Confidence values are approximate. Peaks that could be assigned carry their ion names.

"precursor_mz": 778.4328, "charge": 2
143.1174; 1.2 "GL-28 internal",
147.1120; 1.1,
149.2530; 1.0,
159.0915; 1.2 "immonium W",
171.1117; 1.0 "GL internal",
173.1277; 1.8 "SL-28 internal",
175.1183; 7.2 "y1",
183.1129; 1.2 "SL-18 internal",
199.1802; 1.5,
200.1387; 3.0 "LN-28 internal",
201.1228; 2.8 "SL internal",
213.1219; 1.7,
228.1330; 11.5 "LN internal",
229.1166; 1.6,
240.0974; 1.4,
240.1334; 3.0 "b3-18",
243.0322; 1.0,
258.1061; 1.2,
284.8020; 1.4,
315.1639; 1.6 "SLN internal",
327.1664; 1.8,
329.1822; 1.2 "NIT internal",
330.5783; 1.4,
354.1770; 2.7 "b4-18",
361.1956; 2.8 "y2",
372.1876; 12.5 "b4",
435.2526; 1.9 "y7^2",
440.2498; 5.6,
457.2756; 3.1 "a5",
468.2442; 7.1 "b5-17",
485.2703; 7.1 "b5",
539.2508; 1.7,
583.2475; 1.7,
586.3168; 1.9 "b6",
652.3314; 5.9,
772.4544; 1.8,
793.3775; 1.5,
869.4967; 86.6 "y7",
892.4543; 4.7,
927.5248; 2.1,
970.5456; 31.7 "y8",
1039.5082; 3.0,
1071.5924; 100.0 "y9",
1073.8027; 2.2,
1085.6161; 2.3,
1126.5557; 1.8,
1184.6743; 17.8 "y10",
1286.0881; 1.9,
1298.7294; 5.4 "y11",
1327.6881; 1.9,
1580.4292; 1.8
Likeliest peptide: GSLNITTPGLQIWR
Confidence: 0.99
Monoisotopic mass: 1554.8518 Da; Explained intensity: 85%; Protein match: Villin-1 (VIL1, P09327); Location: 10-23; Precursor neutral mass: 1554.851 Da

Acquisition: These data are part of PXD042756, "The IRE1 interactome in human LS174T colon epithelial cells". The sample was obtained from Homo sapiens. Affinity purification mass spectrometry in LS174T colon epithelial cells compared interaction partners of FLAG-tagged IRE1beta and IRE1alpha against empty-vector control cells. Transgene expression was induced with doxycycline, with three pulldown repeats per condition. Sample conditions: strain: LS174T; material: colon epithelial cell line. Protease: trypsin. Mass spectrometer used: Q Exactive. Fragment m/z values are singly charged equivalents where a charge could be assigned, and as recorded otherwise.